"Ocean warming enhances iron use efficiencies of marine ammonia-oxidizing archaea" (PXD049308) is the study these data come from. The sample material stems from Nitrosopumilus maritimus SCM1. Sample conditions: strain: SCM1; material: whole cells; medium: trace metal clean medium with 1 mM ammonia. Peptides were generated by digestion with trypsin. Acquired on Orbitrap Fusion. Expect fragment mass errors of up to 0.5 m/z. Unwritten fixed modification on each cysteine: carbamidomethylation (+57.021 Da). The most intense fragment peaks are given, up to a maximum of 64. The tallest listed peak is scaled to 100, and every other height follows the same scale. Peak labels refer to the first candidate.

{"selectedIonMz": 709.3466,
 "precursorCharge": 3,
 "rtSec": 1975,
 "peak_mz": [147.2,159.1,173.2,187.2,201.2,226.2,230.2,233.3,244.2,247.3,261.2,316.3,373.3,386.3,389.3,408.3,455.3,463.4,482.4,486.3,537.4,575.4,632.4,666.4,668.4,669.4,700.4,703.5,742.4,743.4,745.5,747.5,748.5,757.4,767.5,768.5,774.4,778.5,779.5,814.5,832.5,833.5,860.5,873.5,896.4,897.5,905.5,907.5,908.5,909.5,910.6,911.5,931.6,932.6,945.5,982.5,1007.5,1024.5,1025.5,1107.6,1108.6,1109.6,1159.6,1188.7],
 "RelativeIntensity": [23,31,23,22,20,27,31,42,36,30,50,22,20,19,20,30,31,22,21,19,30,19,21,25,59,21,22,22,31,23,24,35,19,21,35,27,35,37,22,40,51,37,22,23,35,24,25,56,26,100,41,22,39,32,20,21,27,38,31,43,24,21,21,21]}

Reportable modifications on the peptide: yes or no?
None to report.

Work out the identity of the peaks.
147.2 [y1], 233.3 [a2], 261.2 [y2 or b2], 389.3 [b3], 408.3 [y3], 486.3 [b4-NH3], 537.4 [y4], 632.4 [b5], 668.4 [y5], 669.4 [y5 iso1], 757.4 [b7-NH3], 767.5 [y6], 774.4 [b7], 873.5 [b8], 896.4 [y7], 897.5 [y7 iso1], 1024.5 [y8], 1025.5 [y8 iso1]

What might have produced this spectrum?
{"IFQNEAAVTQQEVMEFNK": 0.99}

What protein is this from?
Carboxypeptidase regulatory-like domain-containing protein (Nmar_1329, A9A2I6), residues 250 to 267.

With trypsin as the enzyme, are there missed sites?
There are none.

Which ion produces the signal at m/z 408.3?
At m/z 408.3 the ion is y3, which denotes the last 3 residues (FNK), charge 1+.

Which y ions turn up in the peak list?
y1, y3, y4, y5, y6, y7 and y8.